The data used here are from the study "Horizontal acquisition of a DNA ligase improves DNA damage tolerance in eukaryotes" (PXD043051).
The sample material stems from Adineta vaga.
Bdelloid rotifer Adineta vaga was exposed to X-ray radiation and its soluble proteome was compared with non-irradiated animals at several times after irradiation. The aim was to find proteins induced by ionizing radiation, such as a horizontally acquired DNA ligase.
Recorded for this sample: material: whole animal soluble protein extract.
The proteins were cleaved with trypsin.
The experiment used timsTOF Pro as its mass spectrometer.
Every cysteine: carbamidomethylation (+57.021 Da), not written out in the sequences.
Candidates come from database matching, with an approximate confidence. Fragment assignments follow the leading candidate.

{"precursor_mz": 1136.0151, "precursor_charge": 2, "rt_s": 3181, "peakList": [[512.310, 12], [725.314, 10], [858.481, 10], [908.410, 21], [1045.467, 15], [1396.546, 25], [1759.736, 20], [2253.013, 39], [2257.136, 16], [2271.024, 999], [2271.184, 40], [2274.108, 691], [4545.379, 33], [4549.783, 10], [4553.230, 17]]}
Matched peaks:
m/z 512.310: b5
m/z 725.314: y5
m/z 1396.546: y11
m/z 1759.736: y14
m/z 2271.024: parent
Top hit: VAIEVLSYHASCTDEEYER
Certainty: very low, 30%
Alternatives: VALEVLSYHASCTDEEYER [very low, 30%]; another sequence or form [low, 40%]
Observed mass: 2270.016 Da